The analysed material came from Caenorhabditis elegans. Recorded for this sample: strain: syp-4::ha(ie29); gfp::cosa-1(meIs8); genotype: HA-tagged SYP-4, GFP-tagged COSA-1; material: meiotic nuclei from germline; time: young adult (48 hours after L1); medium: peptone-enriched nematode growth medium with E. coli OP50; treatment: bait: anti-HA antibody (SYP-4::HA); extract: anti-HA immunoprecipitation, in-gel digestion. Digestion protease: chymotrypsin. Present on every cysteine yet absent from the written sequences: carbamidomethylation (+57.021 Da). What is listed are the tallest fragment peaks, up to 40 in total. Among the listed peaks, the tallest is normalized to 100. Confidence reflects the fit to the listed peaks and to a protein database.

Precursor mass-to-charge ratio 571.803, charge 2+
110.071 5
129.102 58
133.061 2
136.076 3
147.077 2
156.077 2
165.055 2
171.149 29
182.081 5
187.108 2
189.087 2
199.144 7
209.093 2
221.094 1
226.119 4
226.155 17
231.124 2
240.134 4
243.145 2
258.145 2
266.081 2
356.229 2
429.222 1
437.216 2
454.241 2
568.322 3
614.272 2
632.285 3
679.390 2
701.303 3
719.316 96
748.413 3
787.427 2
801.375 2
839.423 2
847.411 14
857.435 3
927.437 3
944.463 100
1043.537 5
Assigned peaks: 266.081 -> y2, 719.316 -> y6, 847.411 -> y7, 944.463 -> y8, 1043.537 -> y9, 199.144 -> b2, 701.303 -> y6-H2O, 927.437 -> y8-NH3, 171.149 -> a2, 226.155 -> internal-PK, 454.241 -> internal-PRAE, 614.272 -> internal-PRAEC, 679.390 -> internal-PKPRAE
Suggested sequence: VVPKPRAECS
Confidence: firm
Close rivals: none
Modifications: only the fixed ones
Formula: C48H83N15O15S
Theoretical neutral mass: 1141.5914 Da
Intensity explained: 70%
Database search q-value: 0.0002
Observed mass: 1141.591 Da
Termini: one end was not made by the enzyme